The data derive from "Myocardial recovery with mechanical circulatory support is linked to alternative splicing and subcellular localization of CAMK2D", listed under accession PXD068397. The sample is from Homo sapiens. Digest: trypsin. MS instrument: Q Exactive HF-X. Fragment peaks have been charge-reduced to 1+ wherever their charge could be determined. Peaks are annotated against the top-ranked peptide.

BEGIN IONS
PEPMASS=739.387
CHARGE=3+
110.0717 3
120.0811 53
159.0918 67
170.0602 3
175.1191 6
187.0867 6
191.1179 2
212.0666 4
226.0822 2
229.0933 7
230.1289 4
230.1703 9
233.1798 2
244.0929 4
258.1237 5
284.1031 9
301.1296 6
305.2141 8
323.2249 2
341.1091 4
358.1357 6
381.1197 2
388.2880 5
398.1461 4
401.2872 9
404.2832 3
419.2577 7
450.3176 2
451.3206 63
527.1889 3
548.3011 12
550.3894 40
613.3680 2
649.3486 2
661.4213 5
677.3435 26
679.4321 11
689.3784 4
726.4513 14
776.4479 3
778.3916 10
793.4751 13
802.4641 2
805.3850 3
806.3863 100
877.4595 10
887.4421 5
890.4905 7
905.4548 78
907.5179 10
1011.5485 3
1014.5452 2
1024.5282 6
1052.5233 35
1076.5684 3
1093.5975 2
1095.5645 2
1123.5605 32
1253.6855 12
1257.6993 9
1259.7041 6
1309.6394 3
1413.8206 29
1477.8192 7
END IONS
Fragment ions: 120.0811 -> immonium F; 159.0918 -> immonium W; 226.0822 -> internal NE-H2O; 229.0933 -> internal NN; 230.1289 -> internal AW-CO; 244.0929 -> internal NE; 258.1237 -> internal AW; 301.1296 -> internal WN; 305.2141 -> intact tag; 358.1357 -> internal NNE; 419.2577 -> b1; 451.3206 -> y1; 548.3011 -> b2; 550.3894 -> y2; 649.3486 -> a3; 661.4213 -> y3-H2O; 677.3435 -> b3; 679.4321 -> y3; 776.4479 -> y4-NH3; 778.3916 -> a4; 793.4751 -> y4; 806.3863 -> b4; 877.4595 -> a5; 887.4421 -> b5-H2O; 890.4905 -> y5-NH3; 905.4548 -> b5; 907.5179 -> y5; 1024.5282 -> a6; 1052.5233 -> b6; 1076.5684 -> y6-NH3; 1093.5975 -> y6; 1095.5645 -> a7; 1123.5605 -> b7; 1309.6394 -> b8
Peptide call: [TMTpro]-NEEEVFAWNNEVK[TMTpro] (0.99)
Theoretical neutral mass: 2215.1406 Da; Backbone bonds with an ion: 12 of 12; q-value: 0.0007; From protein: Alpha-aminoadipic semialdehyde dehydrogenase (ALDH7A1, P49419); Protein's organism: Homo sapiens; Measured neutral mass: 2215.139 Da